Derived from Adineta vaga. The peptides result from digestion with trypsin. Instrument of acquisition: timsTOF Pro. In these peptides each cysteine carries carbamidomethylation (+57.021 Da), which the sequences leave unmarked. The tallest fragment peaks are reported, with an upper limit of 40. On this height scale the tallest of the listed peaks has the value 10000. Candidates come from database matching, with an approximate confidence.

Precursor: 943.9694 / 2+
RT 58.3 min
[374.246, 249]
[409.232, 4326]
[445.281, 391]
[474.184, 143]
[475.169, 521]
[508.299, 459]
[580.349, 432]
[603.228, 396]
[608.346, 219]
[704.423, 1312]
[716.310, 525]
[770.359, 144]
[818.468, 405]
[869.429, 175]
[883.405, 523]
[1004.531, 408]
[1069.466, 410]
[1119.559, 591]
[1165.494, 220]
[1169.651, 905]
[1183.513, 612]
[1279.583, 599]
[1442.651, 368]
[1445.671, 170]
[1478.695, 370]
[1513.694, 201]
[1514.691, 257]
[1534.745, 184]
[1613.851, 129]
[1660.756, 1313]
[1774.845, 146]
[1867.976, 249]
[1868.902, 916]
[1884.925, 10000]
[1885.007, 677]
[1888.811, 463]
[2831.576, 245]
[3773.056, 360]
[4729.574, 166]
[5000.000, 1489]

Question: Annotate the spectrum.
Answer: 374.246: b3; 409.232: y3; 445.281: b4; 508.299: y4; 580.349: a5; 608.346: b5; 704.423: y6; 818.468: y7; 883.405: b7; 1004.531: y9; 1069.466: b9; 1119.559: y10; 1165.494: b10-H2O; 1183.513: b10; 1279.583: y11; 1442.651: y12; 1478.695: b13; 1513.694: y13; 1514.691: y13+i; 1660.756: y14

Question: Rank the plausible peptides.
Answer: LLFAYCDGENPVVPHR
Est. probability: 99%

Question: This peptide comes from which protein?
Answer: Uncharacterized protein (EDS130_LOCUS4939, A0A813SPD3, Adineta ricciae), residues 247 to 262 (other genes whose proteins hold it: 1).

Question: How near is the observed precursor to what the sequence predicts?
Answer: Calculated m/z: 943.9645; error: +5.2 ppm.